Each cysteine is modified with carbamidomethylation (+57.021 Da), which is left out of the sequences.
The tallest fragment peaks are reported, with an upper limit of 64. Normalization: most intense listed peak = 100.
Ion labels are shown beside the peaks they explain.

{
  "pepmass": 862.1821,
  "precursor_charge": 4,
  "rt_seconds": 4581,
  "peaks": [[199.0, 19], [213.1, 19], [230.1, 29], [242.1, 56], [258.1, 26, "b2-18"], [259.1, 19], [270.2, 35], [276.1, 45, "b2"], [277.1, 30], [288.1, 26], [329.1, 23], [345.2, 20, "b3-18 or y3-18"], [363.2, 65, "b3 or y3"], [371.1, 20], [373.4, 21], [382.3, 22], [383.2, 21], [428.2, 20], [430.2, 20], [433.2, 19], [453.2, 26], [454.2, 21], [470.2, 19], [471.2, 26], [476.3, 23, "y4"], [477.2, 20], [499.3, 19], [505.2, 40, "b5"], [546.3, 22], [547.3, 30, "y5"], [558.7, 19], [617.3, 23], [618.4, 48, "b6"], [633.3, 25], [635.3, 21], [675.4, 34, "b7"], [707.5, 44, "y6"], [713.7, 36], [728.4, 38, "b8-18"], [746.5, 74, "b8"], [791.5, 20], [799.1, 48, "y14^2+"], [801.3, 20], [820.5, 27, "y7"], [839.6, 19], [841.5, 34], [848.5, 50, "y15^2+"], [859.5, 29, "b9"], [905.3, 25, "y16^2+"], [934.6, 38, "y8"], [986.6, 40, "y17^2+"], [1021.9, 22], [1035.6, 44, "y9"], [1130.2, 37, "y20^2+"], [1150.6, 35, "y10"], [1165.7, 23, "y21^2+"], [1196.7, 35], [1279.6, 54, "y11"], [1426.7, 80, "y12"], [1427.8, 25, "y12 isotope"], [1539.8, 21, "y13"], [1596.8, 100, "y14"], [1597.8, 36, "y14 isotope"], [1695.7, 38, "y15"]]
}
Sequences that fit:
  FQSAAIGALQEASEAYLVGLFEDTNLCAIHAK[+8.0142], 99%
Modified residues: a heavy SILAC label on K32 | Precursor mass error: -3.5 ppm | Explained intensity: 60% | Bond coverage: 22 of 31 | Protein match: Histone H3.3 (H3-3A, P84243) | Residues: 85-116 | Residues the ladder does not order: F1-Q2, S3-A5, Q10-E11, S13-A15, I29-K32

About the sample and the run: The sample analysed here came from Homo sapiens. The sample: strain: HEK293 Flp-In T-REx; material: whole cell lysate; medium: SILAC DMEM high glucose with 10% dialyzed FBS; time: 72 h after siRNA transfection; silac mix: TRABD siRNA versus non-targeting siRNA. The digesting enzyme was trypsin. Acquisition details: instrument Orbitrap Ascend, fragmentation HCD. Low-resolution MS/MS; allow 0.5 m/z on fragment masses.